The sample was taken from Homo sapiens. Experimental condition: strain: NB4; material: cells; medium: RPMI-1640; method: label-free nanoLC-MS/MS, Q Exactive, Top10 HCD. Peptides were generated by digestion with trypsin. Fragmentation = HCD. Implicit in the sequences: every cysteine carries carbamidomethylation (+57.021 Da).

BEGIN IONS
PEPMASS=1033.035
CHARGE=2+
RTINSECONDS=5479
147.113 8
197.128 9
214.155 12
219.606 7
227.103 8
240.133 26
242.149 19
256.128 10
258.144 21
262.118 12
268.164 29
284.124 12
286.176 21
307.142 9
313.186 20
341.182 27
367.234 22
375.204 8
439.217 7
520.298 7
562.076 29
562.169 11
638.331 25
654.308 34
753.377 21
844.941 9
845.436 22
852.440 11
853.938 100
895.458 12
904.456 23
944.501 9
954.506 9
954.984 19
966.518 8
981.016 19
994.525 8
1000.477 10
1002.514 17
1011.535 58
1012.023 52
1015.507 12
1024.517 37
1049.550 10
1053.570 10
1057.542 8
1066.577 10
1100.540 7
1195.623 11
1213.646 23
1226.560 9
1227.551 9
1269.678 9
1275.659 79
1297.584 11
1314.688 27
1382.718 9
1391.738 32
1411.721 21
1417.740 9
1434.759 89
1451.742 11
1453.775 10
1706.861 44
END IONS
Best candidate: (carb)-LTTPGTHTFTLVVSQYEK (prob. 99%)
Modifications: carbamylation on the N-terminus
Formula: C93H145N23O30
Monoisotopic mass: 2064.0528 Da
Bond coverage: 14 of 17
Protein match: Calpain-7 (CAPN7, Q9Y6W3)
Protein positions: 644-661
Residues whose order the peaks leave open: P4-T6, S14-Q15
Peak annotations:
mz,ion
147.113,y1
439.217,y3
654.308,y5
753.377,y6
852.440,y7
1066.577,y9
1213.646,y10
1314.688,y11
1451.742,y12
1706.861,y15
853.938,y15^2+
904.456,y16^2+
954.984,y17^2+
258.144,b2
1100.540,b10
895.458,b16^2+
1049.550,y9-NH3
844.941,y15-H2O^2+
845.436,y15-NH3^2+
240.133,b2-H2O
341.182,b3-H2O
1195.623,b11-H2O
1024.517,precursor-NH3^2+
256.128,int TPG
268.164,int VVS-H2O
286.176,int VVS